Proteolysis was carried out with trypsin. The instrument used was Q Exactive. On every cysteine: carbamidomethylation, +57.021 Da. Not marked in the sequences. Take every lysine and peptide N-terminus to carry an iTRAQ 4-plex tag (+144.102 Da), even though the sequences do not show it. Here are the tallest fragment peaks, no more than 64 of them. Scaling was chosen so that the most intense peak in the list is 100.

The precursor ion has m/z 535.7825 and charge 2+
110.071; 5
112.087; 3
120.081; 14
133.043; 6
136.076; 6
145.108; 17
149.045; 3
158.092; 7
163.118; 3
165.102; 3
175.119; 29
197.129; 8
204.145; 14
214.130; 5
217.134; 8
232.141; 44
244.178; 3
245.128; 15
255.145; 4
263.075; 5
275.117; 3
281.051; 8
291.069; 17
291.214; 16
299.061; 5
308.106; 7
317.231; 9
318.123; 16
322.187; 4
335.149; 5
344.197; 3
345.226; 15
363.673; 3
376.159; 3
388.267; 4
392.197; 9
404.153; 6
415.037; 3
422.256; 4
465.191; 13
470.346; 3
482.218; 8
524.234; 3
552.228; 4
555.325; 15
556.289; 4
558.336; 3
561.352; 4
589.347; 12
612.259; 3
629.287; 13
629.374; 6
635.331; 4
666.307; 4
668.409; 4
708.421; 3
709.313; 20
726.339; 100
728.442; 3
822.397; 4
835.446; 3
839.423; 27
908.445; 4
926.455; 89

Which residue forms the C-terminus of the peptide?
R (arginine).

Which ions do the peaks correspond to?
{"y1": 175.119, "y2": 335.149, "y3": 482.218, "y4": 629.287, "y5": 726.339, "y5++": 363.673, "y6": 839.423, "b1": 232.141, "b2": 345.226, "b4": 589.347, "y1-NH3": 158.092, "y2-NH3": 318.123, "y3-NH3": 465.191, "y4-NH3": 612.259, "y5-NH3": 709.313, "y6-NH3": 822.397, "a1": 204.145, "a2": 317.231, "a4": 561.352, "internal PF-CO": 217.134, "internal PF": 245.128, "internal FC": 308.106, "internal PFF": 392.197, "internal PFFC": 552.228, "R-NH3 immonium": 112.087, "F immonium": 120.081, "C(cam) immonium": 133.043, "intact tag": 145.108}

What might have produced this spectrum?
SLPFFCR, 99%

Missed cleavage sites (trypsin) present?
Count: 0.

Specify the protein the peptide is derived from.
Riboflavin kinase (Rfk, Q8CFV9), residues 3 to 9.

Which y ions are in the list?
y1, y2, y3, y4, y5 and y6.

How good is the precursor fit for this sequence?
The theoretical m/z is 535.7823, which gives an error of +0.4 ppm.